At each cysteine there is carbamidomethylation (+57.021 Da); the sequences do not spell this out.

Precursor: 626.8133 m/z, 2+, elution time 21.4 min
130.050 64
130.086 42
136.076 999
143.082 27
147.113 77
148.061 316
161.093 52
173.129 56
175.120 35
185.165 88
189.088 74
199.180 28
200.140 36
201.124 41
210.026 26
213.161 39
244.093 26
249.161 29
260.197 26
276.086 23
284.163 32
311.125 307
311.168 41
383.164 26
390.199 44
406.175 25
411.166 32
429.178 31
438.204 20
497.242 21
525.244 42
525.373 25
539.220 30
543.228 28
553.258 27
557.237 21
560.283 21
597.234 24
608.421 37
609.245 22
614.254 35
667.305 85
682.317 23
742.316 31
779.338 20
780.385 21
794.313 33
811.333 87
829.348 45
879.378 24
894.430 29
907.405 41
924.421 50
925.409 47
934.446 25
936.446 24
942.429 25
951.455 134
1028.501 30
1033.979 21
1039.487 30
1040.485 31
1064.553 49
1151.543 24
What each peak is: 130.086 = y1-17, 136.076 = imm. Y, 147.113 = y1, 161.093 = a2, 173.129 = int SL-28, 189.088 = b2, 201.124 = int SL, 244.093 = int NE, 284.163 = b3-18, 390.199 = y3, 553.258 = y4, 667.305 = y5, 780.385 = y6, 894.430 = y7, 951.455 = y8, 1064.553 = y9
Likeliest peptide: TSLGNINYNEK, 0.99
PTMs: none
Backbone bonds with an ion: 8 of 10
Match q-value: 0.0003
Precursor neutral mass: 1251.612 Da
Specificity: one end was not made by the enzyme
Stretches of unproven order: T1-S2, N9-E10

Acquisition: The study characterises S-adenosylmethionine synthetase (PfSAMS) of Plasmodium falciparum with a conditional knockdown and proximity-dependent biotin identification (BioID). Parasite lines expressing PfSAMS fused to GFP-BirA were biotin-labelled, and biotinylated proteins from schizonts or gametocytes were enriched on streptavidin and compared with controls to define the PfSAMS interaction network. Experimental condition: organism: Plasmodium falciparum; strain: NF54; extract: streptavidin pull-down of biotinylated proteins; method: nanoLC-MS/MS Orbitrap Exploris 480 DDA positive mode. The protein sample was treated with trypsin for digestion. Fragmentation was done with HCD.